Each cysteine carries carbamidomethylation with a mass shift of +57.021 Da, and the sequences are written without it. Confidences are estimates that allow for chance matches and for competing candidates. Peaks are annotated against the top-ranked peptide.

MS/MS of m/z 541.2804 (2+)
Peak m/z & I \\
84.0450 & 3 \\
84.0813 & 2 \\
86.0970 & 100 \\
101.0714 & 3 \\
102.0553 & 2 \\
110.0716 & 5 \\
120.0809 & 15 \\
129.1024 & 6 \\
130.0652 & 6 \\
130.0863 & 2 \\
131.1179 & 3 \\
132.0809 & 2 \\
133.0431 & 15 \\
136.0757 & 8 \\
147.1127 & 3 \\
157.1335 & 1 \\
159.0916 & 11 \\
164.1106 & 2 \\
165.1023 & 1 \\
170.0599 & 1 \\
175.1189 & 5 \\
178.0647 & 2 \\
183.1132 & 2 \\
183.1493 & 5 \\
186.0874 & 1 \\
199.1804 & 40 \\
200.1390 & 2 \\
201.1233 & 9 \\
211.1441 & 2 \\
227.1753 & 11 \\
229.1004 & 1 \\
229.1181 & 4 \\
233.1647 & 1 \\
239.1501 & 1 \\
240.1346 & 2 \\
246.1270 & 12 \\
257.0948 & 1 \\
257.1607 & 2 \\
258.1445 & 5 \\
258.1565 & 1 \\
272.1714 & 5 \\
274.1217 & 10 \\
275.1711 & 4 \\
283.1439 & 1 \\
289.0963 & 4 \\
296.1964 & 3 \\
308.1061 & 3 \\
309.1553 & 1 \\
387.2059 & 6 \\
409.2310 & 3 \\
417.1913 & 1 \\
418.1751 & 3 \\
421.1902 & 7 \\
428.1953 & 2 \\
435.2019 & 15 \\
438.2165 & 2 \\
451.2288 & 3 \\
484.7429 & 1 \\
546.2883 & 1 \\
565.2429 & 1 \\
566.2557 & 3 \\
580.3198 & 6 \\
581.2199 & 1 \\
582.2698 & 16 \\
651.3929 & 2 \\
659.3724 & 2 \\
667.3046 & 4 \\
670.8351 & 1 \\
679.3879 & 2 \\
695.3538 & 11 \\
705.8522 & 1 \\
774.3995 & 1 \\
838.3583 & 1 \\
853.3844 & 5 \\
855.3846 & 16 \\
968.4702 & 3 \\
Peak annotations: 147.11 -> y1 | 275.17 -> y2 | 435.20 -> y3 | 582.27 -> y4 | 695.35 -> y5 | 855.38 -> y6 | 428.20 -> y6^2 | 968.47 -> y7 | 484.74 -> y7^2 | 227.18 -> b2 | 387.21 -> b3 | 129.10 -> y1-H2O | 130.09 -> y1-NH3 | 257.16 -> y2-H2O | 258.14 -> y2-NH3 | 417.19 -> y3-H2O | 418.18 -> y3-NH3 | 565.24 -> y4-NH3 | 838.36 -> y6-NH3 | 199.18 -> a2 | 246.13 -> internal LC-CO | 274.12 -> internal LC | 289.10 -> internal CQ | 308.11 -> internal FC | 421.19 -> internal CLF | 581.22 -> internal CLFC | 84.05 -> Q-NH3 immonium | 84.08 -> K-NH3 immonium | 86.10 -> L/I immonium | 101.07 -> Q immonium | 120.08 -> F immonium | 133.04 -> C(cam) immonium
Assignment: ILCLFCQK 99%
PTMs: only the fixed ones
Formula: C48H80N12O12S2
Monoisotopic mass: 1080.5460 Da
Explained intensity: 72%
Cleavages seen: 7 of 7
Protein: Aldehyde dehydrogenase 16 family, member A1 (aldh16a1, A0A8C4HNL2)
Taxon: Dicentrarchus labrax
Measured neutral mass: 1080.546 Da
Order taken from the database: none

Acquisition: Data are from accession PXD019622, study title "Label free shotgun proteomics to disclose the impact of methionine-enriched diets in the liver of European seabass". The biological material was derived from Dicentrarchus labrax. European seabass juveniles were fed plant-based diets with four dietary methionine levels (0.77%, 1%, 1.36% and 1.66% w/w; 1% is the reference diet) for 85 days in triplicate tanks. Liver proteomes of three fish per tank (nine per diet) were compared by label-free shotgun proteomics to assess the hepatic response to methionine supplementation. Experimental condition: material: liver; time: 85 days of feeding. Protein cleavage by trypsin. The spectra were recorded on Q Exactive.